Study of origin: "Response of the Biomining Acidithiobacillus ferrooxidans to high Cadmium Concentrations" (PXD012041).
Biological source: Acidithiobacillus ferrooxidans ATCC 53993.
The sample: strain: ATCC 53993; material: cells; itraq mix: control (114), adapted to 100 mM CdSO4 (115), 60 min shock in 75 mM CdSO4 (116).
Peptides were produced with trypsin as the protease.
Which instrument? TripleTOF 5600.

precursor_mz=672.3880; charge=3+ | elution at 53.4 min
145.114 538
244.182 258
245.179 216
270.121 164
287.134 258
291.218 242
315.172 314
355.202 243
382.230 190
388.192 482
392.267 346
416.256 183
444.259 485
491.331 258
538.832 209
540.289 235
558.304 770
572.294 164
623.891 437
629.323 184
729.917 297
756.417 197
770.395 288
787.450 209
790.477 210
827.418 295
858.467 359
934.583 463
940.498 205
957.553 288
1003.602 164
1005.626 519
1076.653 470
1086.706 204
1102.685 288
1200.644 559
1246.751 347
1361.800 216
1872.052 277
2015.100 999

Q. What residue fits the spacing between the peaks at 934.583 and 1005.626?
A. With a residue mass of 71.037, alanine (A) matches the gap of 71.043.

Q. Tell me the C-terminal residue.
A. That is lysine (K).

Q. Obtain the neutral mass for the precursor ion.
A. Result 2014.142 Da; calc: (m/z − 1.00728) × 3.

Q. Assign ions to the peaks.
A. y1 291.218; y2 392.267; y3 491.331; y6 934.583; y7 1005.626; y8 1076.653; y8^2 538.832; y10 1246.751; y10^2 623.891; b1 244.182; b3 444.259; b5 558.304; b5-H2O 540.289; a3 416.256

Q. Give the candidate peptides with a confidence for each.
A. [+144.1021]-VAEGGPNGLAAGNK[+144.1021]VTK[+144.1021]
Confidence: 99%

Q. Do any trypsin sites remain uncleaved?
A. 1 (after K14).

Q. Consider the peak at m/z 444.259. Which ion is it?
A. For m/z 444.259, the assignment is b3: the first 3 residues (VAE), charge 1+.